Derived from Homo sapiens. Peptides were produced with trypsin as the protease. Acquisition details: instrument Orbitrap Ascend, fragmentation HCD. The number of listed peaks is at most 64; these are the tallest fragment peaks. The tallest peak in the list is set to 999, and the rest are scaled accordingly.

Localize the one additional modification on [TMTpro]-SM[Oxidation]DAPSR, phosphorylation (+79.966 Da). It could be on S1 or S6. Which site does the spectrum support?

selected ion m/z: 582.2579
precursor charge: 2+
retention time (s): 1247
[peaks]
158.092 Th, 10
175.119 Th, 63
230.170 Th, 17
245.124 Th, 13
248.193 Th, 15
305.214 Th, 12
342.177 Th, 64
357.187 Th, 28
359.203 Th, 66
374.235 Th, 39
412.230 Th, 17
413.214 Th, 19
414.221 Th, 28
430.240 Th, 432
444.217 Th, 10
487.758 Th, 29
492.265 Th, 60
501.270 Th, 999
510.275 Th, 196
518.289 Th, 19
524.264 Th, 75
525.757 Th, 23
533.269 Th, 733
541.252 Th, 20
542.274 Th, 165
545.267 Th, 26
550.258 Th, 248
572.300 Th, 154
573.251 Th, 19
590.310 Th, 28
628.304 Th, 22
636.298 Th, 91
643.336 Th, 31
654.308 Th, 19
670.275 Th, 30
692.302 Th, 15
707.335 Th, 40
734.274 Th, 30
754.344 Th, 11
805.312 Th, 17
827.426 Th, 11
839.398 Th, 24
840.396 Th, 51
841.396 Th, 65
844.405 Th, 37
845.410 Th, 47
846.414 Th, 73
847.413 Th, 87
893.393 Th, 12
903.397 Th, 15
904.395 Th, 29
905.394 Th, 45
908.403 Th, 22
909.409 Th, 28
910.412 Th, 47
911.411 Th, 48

S1 is the modified position, so the peptide reads [TMTpro]-S[Phospho]M[Oxidation]DAPSR. When tested against y3 at 359.203, y4 at 430.240 and b3 at 734.274, the placement at S1 holds and the placement at S6 does not.

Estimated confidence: 99%
Fragment annotation: 158.09 y1-17; 175.12 y1; 245.12 y2-17; 305.21 tag ion; 342.18 y3-17; 359.20 y3; 412.23 y4-18; 413.21 y4-17; 430.24 y4; 444.22 a1; 533.27 parent-98(2+); 545.27 y5; 550.26 parent-64(2+); 573.25 parent-18(2+); 628.30 y6-64; 636.30 b3-98; 670.28 b3-64; 692.30 y6; 707.34 b4-98; 734.27 b3; 805.31 b4